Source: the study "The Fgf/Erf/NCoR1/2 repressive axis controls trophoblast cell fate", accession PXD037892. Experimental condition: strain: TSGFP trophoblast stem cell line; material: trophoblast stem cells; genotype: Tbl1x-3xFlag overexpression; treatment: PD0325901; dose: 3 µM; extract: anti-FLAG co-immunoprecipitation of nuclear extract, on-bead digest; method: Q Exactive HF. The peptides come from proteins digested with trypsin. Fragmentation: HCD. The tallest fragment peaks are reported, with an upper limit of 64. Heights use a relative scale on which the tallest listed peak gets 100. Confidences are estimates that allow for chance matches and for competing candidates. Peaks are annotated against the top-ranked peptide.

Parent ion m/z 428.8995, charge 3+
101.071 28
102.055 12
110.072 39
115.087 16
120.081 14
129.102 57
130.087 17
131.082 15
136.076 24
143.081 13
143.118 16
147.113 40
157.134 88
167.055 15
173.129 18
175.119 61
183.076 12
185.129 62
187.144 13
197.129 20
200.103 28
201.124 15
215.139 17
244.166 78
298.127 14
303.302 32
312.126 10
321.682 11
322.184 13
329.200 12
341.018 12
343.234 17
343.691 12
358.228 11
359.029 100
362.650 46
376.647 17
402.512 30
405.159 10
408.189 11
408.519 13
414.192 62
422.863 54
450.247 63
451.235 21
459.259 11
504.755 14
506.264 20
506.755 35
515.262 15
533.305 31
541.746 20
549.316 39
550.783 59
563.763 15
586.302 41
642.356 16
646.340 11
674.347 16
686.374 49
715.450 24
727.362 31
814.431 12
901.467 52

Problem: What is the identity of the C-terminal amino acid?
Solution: Residue: arginine (R).

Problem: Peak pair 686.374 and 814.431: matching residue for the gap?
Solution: The step is 128.057; glutamine (Q) has residue mass 128.059 and matches it.

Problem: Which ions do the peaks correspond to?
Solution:
ion	m/z
y1	175.12
y4	450.25
y5	549.32
y6	686.37
y6²⁺	343.69
y7	814.43
y8	901.47
y8²⁺	451.24
y9²⁺	515.26
y10²⁺	550.78
y11²⁺	586.30
b2	185.13
y9-H2O²⁺	506.26
y9-NH3²⁺	506.76
a2	157.13
imm(Q)	101.07
imm(H)	110.07
imm(F)	120.08

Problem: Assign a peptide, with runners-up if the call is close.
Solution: LAAQSQHVGFAR (99%)